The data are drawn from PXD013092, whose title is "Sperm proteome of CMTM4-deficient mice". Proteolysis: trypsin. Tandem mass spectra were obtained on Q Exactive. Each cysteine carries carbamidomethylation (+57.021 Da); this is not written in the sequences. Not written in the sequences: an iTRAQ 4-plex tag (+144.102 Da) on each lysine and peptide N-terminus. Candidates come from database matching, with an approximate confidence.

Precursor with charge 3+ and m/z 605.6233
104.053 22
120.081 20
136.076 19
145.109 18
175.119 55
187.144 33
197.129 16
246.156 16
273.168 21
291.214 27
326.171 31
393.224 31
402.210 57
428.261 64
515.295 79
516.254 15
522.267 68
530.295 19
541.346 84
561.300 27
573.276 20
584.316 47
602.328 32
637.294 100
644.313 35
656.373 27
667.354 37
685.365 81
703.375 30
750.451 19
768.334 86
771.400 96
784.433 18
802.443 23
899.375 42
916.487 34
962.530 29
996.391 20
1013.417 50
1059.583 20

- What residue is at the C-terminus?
  R (arginine).

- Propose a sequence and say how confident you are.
  - QELSTVNMMDEFAR (0.99)

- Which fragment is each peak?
  104.053 is imm M; 120.081 is imm F; 145.109 is whole tag; 175.119 is y1; 246.156 is y2; 273.168 is b1; 393.224 is y3; 402.210 is b2; 515.295 is b3; 522.267 is y4; 584.316 is b4-H2O; 602.328 is b4; 637.294 is y5; 685.365 is b5-H2O; 703.375 is b5; 768.334 is y6; 784.433 is b6-H2O; 802.443 is b6; 899.375 is y7; 916.487 is b7; 996.391 is y8-NH3; 1013.417 is y8

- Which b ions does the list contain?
  b1, b2, b3, b4, b5, b6 and b7.

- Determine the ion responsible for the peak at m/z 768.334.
  Peak at m/z 768.334, assigned y6: the last 6 residues (MDEFAR), charge 1+.

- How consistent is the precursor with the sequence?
  Computed m/z 605.6226, giving +1.1 ppm error.